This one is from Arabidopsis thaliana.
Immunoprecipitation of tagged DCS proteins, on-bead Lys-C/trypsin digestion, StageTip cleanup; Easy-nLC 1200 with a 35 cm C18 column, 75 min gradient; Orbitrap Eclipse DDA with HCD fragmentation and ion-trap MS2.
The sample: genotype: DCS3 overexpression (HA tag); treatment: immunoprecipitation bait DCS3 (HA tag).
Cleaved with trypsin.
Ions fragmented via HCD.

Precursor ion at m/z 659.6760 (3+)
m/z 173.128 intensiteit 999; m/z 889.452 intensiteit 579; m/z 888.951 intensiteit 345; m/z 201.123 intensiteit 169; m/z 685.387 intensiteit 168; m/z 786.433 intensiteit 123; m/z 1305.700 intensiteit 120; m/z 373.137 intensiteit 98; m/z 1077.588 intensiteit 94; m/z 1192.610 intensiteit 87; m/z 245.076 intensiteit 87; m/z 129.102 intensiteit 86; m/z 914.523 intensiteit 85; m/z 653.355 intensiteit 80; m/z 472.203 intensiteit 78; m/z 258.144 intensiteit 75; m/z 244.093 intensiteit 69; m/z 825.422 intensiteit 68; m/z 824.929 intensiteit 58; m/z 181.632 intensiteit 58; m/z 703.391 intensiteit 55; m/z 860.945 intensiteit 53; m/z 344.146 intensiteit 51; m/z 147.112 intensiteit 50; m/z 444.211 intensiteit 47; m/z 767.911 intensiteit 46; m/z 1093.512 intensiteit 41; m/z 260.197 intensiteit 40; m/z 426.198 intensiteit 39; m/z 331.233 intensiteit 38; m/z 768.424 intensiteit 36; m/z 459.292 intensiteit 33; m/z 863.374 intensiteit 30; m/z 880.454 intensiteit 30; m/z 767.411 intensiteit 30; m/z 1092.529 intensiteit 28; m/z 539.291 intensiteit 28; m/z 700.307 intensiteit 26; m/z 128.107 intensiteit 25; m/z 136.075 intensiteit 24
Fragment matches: [(129.102, "y1-H2O"), (136.075, "Y immonium"), (147.112, "y1"), (173.128, "a2"), (201.123, "b2"), (244.093, "int(GAD)"), (245.076, "int(DE)"), (258.144, "b3"), (260.197, "y2"), (331.233, "y3"), (344.146, "int(DEV)"), (373.137, "int(GADE)"), (426.198, "b5-H2O"), (444.211, "b5"), (459.292, "y5"), (653.355, "y12^2"), (685.387, "y7"), (767.411, "y14^2"), (767.911, "y14^2+i"), (768.424, "y8-H2O"), (786.433, "y8"), (824.929, "y15^2"), (888.951, "y17^2"), (889.452, "y17^2+i"), (914.523, "y9"), (1077.588, "y10"), (1192.610, "y11"), (1305.700, "y12")]
Potential peptides: {"SLGADEVLDYKTPEGAALK": "almost certain"}
Elemental formula: C87H141N21O31
Share of listed intensity explained: 88%
Backbone bonds with an ion: 14 of 18